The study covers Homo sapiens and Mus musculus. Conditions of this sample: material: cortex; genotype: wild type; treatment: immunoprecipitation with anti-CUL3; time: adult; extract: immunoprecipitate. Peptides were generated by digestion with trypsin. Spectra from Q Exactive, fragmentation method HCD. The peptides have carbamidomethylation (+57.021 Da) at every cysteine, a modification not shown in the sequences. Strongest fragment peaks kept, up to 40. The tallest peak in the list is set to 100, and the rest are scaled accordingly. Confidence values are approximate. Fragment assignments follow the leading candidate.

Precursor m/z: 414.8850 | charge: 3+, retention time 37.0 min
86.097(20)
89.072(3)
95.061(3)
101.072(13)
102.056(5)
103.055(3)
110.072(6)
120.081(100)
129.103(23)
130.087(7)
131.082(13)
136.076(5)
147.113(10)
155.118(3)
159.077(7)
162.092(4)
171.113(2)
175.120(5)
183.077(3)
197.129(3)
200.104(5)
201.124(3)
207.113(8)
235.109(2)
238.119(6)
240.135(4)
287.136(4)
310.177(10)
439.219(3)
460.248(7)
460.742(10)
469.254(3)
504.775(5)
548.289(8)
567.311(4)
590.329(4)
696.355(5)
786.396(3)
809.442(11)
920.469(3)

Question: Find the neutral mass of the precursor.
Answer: Neutral mass = 3 × (m/z − 1.00728) = 1241.633 Da.

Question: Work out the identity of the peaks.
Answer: immonium F 120.081 | y1-H2O 129.103 | immonium L/I 86.097 | immonium Q 101.072 | internal SA-CO 131.082 | y6 809.442 | y2 310.177 | y7-NH3(2+) 460.742 | y1 147.113 | a2 207.113 | y9(2+) 548.289 | y1-NH3 130.087 | internal SA 159.077 | y7-H2O(2+) 460.248 | y5 696.355 | internal AQ 200.104 | immonium Y 136.076 | y8(2+) 504.775 | immonium E 102.056 | internal SAQ 287.136 | y4 567.311 | y7-NH3 920.469 | y3 439.219 | y7(2+) 469.254 | b2 235.109

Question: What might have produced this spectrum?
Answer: FSAQLEKEYK
Conf.: 0.99
Also possible: none close

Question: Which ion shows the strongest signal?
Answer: Peak at m/z 120.081, assigned immonium F: the immonium ion of phenylalanine.

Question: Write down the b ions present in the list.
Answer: b2.

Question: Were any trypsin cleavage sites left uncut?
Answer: Yes; the enzyme missed 1, after K7.